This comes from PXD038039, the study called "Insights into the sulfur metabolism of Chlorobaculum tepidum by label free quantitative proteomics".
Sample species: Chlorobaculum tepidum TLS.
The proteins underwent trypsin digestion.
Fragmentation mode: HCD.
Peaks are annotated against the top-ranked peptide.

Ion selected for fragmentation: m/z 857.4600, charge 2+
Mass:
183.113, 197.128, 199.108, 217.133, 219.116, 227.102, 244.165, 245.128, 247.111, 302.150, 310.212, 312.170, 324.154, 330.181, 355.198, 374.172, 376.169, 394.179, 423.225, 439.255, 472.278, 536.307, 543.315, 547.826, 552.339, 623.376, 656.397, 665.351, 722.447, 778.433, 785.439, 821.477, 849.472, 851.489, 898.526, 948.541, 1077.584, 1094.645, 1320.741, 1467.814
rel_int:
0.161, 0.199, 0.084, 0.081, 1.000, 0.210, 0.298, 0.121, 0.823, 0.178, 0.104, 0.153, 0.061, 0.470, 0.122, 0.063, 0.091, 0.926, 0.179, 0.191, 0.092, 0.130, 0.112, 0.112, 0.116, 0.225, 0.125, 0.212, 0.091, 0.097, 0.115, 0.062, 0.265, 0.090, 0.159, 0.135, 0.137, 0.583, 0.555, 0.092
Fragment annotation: 244.165 is y2 +PK; 472.278 is y4 +VE; 543.315 is y5 +A; 656.397 is y6 +I; 785.439 is y7 +E; 898.526 is y8 +I; 1094.645 is y10 +PV; 547.826 is y10²⁺; 1320.741 is y12 +PE; 1467.814 is y13 +F; 247.111 is b2 +M[Oxidation]V; 394.179 is b3 +F; 355.198 is y3-H2O; 183.113 is b2-CH4SO; 330.181 is b3-CH4SO; 376.169 is b3-H2O; 219.116 is a2; 197.128 is int PV; 199.108 is int PE-CO; 217.133 is int FP-CO; 227.102 is int PE; 245.128 is int FP; 310.212 is int PVI; 324.154 is int PEP; 374.172 is int FPE; 423.225 is int PEPV; 439.255 is int EPVI; 536.307 is int PEPVI; 552.339 is int PVIEI; 623.376 is int PVIEIA; 665.351 is int PEPVIE
Proposed sequence: M[Oxidation]VFPEPVIEIAVEPK (99%)
Modifications: oxidation on M1
Formula: C80H128N16O23S
Error: -0.3 ppm
Matched intensity: 87%
Bond coverage: 9 of 14
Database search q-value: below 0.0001
Source protein: Elongation factor G (fusA-1, Q8KAG9)
Position in protein: 409-423
Organism: Chlorobaculum tepidum
Observed mass: 1712.905 Da
Residues the ladder does not order: M1-V2, P4-E5, P6-V7, V12-E13, P14-K15